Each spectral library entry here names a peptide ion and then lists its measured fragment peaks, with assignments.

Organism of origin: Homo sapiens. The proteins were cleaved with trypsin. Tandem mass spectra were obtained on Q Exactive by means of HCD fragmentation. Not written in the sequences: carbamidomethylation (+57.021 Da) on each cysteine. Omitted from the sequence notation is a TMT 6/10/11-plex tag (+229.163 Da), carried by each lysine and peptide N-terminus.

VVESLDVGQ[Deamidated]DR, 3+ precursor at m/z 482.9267
102.055 28 Imm-E
110.071 39
112.087 14 Imm-R-NH3
113.060 73
113.071 6
115.087 8
116.053 4
116.071 11
117.091 9
120.081 18
132.057 5
133.054 5
133.086 25
134.063 22
136.076 26
141.066 5
141.102 4
147.113 22
157.086 5
158.056 8
158.092 23 y1-NH3
159.076 8 internal-GQ[Deamidated]-CO
169.097 4
173.128 19 internal-SL-CO
173.149 6
175.119 100 y1
181.061 4
182.081 6
183.113 5 internal-SL-H2O
187.071 9 internal-GQ[Deamidated]
187.107 38 internal-DV-CO
193.097 4
197.128 4
199.071 4
201.123 13 internal-SL
212.102 5
215.102 8 internal-DV
229.118 12 internal-VE
230.113 4
230.170 85 whole tag
231.097 4
245.077 4 internal-Q[Deamidated]D
248.180 4
255.108 6
260.197 5
273.119 20 y2-NH3
279.158 5
280.168 27
290.145 42 y2
301.243 27 a1
302.098 4 internal-GQ[Deamidated]D
315.259 11
316.151 4 internal-VES
328.235 4
329.238 65 b1
343.254 19
345.196 6
359.213 4
376.275 43
384.150 4
385.229 5
400.311 8 a2
416.770 6
419.187 6 y3
426.291 4
428.306 51 b2
441.172 8
444.301 16
459.182 8 y4-NH3
464.272 4
473.329 4
475.225 14
475.344 6
476.209 66 y4
489.359 5
490.319 4
491.298 4
513.286 9
523.342 4
529.317 6
529.354 13 a3
545.349 16
555.332 6
556.343 4
557.349 71 b3
573.344 72
574.294 7
575.277 37 y5
604.387 4
616.386 13 a4
626.370 41 b4-H2O
644.381 58 b4
658.433 6
686.428 12
689.318 5
690.304 28 y6
703.454 10
757.465 4 b5
832.533 5
872.491 25 b6
Confidence in the match: almost certain